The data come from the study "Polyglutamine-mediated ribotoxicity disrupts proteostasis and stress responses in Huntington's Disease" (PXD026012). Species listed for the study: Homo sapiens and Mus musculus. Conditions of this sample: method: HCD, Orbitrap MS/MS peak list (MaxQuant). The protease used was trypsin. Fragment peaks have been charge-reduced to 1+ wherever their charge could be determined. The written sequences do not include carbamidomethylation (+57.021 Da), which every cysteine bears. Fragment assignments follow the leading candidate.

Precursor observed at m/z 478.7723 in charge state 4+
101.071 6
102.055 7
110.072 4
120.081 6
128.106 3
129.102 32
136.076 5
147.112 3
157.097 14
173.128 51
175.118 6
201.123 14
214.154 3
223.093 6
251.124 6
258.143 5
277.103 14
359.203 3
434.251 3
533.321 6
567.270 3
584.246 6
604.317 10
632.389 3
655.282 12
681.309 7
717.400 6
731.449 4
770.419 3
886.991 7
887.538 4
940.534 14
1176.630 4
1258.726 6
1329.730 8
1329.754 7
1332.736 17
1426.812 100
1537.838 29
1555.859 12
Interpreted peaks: 175.12 is y1; 434.25 is y3; 533.32 is y4; 632.39 is y5; 731.45 is y6; 887.54 is y8; 1258.73 is y12; 1329.75 is y13; 1426.81 is y14; 1555.86 is y15; 201.12 is b2; 258.14 is b3; 1537.84 is y15-H2O; 173.13 is a2; 129.10 is int VG-CO; 157.10 is int VG; 102.06 is immonium E
Putative peptide: TVGVEPAADGKGVVVVMKR
Estimated probability: 99%
Molecular formula: C83H146N24O25S | Monoisotopic mass: 1911.0612 Da | Intensity explained: 66% | Backbone bonds with an ion: 12 of 18 | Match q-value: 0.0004 | Protein match: Large ribosomal subunit protein eL28 (Rpl28, P41105) | Location: 48-66 | Species: Mus musculus